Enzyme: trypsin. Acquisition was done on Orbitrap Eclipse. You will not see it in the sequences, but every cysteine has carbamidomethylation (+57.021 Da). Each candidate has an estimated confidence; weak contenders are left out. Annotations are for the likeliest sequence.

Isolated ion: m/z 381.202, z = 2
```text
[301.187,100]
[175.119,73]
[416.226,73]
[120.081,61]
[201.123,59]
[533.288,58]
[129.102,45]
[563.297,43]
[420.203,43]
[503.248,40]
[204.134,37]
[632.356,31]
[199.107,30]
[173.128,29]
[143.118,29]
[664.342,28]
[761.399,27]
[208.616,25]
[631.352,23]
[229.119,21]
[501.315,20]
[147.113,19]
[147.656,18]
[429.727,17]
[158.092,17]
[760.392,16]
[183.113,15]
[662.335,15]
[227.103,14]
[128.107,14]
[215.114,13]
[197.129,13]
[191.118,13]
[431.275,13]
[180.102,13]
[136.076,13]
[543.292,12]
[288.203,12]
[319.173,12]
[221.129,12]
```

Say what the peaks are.
  175.119 y1
  420.203 y4
  533.288 y5
  662.335 y6
  229.119 b2
  158.092 y1-NH3
  215.114 y2-NH3
  201.123 a2
  761.399 prec

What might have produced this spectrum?
VEIGMGR - 0.99

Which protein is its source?
Uncharacterized oxidoreductase Rv3410c (guaB3, P9WKI5), residues 2 to 8.